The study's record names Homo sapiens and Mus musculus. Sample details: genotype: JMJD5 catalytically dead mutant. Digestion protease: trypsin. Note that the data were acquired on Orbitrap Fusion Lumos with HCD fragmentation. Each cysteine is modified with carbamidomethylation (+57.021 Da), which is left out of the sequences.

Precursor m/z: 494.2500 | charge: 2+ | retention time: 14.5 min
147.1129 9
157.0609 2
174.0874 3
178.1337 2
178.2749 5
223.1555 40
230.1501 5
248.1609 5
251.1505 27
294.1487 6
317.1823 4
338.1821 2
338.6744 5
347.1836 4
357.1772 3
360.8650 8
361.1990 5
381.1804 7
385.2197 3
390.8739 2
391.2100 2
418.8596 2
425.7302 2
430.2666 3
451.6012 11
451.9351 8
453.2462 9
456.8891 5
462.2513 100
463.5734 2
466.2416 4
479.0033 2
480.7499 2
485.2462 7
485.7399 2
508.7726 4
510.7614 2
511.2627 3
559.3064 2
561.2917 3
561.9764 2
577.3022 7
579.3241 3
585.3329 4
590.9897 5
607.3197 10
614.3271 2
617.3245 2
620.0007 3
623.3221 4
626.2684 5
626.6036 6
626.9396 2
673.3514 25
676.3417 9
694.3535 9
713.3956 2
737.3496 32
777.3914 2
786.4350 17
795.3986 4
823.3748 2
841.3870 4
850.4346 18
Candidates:
1. HINELSM(ox)K (0.99)
Theoretical neutral mass: 986.4855 Da; Precursor error: -0.1 ppm; Explained intensity: 70%; Bond coverage: 5 of 7; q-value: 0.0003; Observed mass: 986.485 Da; Order taken from the database: N3-L5
Matched peaks: 462.2513 -> precursor-64^2; 223.1555 -> a2; 737.3496 -> y6; 251.1505 -> b2; 673.3514 -> y6-64; 850.4346 -> y7; 786.4350 -> y7-64; 607.3197 -> b5; 676.3417 -> b6-18; 147.1129 -> y1; 694.3535 -> b6; 381.1804 -> y3; 485.2462 -> precursor-18^2; 294.1487 -> y2; 230.1501 -> y2-64; 338.6744 -> b6-18^2; 841.3870 -> b7; 317.1823 -> y3-64; 347.1836 -> b3-18; 357.1772 -> INE internal; 579.3241 -> a5; 430.2666 -> y4-64; 485.7399 -> precursor-17^2; 823.3748 -> b7-18; 777.3914 -> b7-64; 559.3064 -> y5-64